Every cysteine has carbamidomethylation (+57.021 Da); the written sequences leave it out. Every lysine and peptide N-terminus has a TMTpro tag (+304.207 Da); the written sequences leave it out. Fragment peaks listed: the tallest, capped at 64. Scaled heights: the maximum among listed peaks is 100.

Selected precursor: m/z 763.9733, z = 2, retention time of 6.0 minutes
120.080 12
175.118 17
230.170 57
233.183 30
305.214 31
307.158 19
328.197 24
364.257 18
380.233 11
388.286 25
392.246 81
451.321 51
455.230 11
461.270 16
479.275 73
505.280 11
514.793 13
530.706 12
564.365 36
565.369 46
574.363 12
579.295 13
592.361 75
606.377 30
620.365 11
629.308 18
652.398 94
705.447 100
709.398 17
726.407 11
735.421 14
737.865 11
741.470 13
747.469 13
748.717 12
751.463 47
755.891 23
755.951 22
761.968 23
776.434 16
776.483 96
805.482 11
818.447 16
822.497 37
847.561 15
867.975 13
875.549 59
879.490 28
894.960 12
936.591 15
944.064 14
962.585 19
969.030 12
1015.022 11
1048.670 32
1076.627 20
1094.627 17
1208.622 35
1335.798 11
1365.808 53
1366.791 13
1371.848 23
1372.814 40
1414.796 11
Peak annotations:
451.321: y1
565.369: y2
652.398: y3
751.463: y4
822.497: y5
1048.670: y7
392.246: b1
479.275: b2
592.361: b3
705.447: b4
776.483: b5
875.549: b6
962.585: b7
1076.627: b8
805.482: y5-NH3
461.270: b2-H2O
564.365: a3
847.561: a6
305.214: intact tag
Possible sequences: {"SSLLAVSNK": "firm, 99%"}
Molecular formula: C55[13C]14H121N13[15N]4O20
Monoisotopic mass: 1525.9325 Da
Cleavages seen: 8 of 8
Protein match: Nuclear pore complex protein Nup214 (NUP214, P35658)
Taxon: Homo sapiens
Precursor neutral mass: 1525.932 Da
Stretches of unproven order: none

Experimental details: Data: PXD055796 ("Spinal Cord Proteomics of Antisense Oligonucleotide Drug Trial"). Organism of origin: Homo sapiens. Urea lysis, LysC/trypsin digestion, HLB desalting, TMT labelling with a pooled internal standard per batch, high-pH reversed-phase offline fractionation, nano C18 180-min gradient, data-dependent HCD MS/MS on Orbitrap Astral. Experimental condition: run type: fraction series; material: spinal cord tissue; extract: high-pH reversed-phase peptide fraction; fraction: 23. The peptides result from digestion with trypsin. The instrument in this experiment was Orbitrap Astral; ions were fragmented by HCD.